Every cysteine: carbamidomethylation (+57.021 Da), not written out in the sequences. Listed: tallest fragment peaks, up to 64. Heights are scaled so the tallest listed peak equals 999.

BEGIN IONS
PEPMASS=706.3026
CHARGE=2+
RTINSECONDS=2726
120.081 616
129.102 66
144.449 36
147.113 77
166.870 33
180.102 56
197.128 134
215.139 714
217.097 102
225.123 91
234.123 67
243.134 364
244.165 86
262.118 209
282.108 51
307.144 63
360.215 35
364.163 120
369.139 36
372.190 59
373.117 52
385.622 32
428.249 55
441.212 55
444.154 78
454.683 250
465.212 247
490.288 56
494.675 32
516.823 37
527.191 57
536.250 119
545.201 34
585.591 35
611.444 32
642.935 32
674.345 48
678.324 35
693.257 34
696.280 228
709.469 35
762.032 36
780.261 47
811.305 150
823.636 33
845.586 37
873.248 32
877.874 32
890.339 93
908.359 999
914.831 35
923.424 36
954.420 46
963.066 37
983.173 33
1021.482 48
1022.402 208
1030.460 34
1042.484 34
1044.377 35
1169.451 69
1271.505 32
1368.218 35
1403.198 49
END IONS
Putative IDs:
- ELFNPDCATGCK (high)
PTMs: only the fixed ones
Formula: C58H90N16O21S2
From protein: Nuclear receptor ROR-beta (RORB, Q92753)
Taxon: Homo sapiens
Residues the ladder does not order: E1-L2
Assignments: {"y8": 908.359, "a2": 215.139, "imm F": 120.081, "b2": 243.134, "y8++": 454.683, "y4": 465.212, "y6": 696.280, "internal FN": 262.118, "y9": 1022.402, "y7": 811.305, "y3": 364.163, "y5": 536.250, "b2-H2O": 225.123, "internal PDCA": 444.154, "y1": 147.113, "internal FN-CO": 234.123, "y1-H2O": 129.102, "y2": 307.144, "b3-H2O": 372.190, "internal PDC": 373.117, "internal PDCAT": 545.201}

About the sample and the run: Sample origin: Homo sapiens. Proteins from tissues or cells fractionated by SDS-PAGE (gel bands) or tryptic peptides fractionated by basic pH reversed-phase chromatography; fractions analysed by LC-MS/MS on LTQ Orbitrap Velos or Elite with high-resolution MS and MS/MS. Sample details: clinical group: histologically normal; time: adult; material: retina; extract: basic reversed-phase peptide fractionation; method: basic reversed-phase fractionation, LTQ Orbitrap Elite; fraction: 02. Protease used: trypsin. Spectra were acquired by HCD fragmentation.